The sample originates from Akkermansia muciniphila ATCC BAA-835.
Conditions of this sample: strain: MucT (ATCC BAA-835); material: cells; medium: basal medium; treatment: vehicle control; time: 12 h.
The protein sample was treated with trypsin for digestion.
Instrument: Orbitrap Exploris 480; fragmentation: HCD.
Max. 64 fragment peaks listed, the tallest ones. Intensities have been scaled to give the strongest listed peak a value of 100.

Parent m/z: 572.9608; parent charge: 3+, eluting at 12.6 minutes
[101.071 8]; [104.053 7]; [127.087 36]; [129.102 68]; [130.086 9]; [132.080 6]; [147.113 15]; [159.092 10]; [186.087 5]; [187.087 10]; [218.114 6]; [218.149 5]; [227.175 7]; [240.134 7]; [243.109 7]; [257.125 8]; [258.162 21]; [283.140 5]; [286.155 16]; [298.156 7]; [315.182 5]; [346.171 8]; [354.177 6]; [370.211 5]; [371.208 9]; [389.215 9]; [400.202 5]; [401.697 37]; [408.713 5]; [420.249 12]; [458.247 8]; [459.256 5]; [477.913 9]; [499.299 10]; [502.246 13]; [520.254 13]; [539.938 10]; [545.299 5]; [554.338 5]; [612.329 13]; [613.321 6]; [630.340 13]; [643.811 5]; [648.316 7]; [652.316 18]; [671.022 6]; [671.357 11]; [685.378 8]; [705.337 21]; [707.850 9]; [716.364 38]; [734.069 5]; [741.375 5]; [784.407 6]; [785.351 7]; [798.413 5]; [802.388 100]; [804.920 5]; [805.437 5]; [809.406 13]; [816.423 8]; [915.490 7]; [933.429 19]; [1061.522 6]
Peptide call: VWKNQKMPGQMGNAK
How sure: 99%
Molecular formula: C74H121N23O20S2 | Monoisotopic mass: 1715.8600 Da | Explained intensity: 67% | Bond coverage: 12 of 14 | From protein: Large ribosomal subunit protein uL3 (rplC, B2UMU0) | Organism: Akkermansia muciniphila | Order not shown by the fragments: N4-Q5, G12-N13
Assigned peaks: 147.11: y(1), 218.15: y(2), 389.22: y(4), 520.25: y(5), 648.32: y(6), 705.34: y(7), 802.39: y(8), 401.70: y(8)++, 933.43: y(9), 1061.52: y(10), 652.32: y(12)++, 716.36: y(13)++, 477.91: y(13)+++, 809.41: y(14)++, 539.94: y(14)+++, 286.16: b(2), 915.49: b(7), 458.25: b(7)++, 129.10: y(1)-H2O, 130.09: y(1)-NH3, 707.85: y(13)-NH3++, 258.16: a(2), 186.09: int(GQ), 243.11: int(NQ), 283.14: int(PGQ), 315.18: int(WK), 499.30: int(KNQK), 502.25: int(NQKM), 101.07: Imm-Q, 104.05: Imm-M, 159.09: Imm-W